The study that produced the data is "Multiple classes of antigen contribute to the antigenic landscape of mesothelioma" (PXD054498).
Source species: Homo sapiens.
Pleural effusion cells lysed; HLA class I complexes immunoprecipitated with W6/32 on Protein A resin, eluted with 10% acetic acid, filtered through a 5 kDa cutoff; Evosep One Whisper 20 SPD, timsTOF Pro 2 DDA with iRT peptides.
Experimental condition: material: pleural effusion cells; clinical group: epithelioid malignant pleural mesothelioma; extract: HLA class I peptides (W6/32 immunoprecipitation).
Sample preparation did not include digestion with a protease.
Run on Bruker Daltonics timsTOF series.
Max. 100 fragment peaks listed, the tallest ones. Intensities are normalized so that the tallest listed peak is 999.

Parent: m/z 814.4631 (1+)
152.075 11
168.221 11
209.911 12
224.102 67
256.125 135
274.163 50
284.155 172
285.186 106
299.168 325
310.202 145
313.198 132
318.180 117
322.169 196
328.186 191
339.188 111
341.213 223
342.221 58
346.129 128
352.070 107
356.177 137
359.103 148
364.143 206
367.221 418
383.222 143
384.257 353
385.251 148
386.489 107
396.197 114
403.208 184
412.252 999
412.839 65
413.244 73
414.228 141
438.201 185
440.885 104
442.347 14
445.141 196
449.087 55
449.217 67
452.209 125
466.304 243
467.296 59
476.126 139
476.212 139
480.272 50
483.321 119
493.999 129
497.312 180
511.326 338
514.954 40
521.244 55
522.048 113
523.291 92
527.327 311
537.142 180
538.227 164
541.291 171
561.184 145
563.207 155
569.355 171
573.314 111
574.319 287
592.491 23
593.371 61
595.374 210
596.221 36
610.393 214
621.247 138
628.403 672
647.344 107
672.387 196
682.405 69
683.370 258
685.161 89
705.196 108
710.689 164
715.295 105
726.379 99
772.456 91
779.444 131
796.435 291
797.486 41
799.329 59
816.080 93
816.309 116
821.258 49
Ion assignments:
mz,ion
403.208,y(4)
573.314,y(6)
672.387,y(7)
299.168,b(4)
412.252,b(5)
511.326,b(6)
683.370,b(8)
384.257,a(5)
483.321,a(6)
796.435,parent-H2O
341.213,int. AVGL
342.221,int. AVGL isotope
Shortlist:
- AAVGLVGDL | very high, 98%
Modified residues: none | Precursor mass error: -4.7 ppm | Explained intensity: 26% | Backbone bonds with an ion: 6 of 8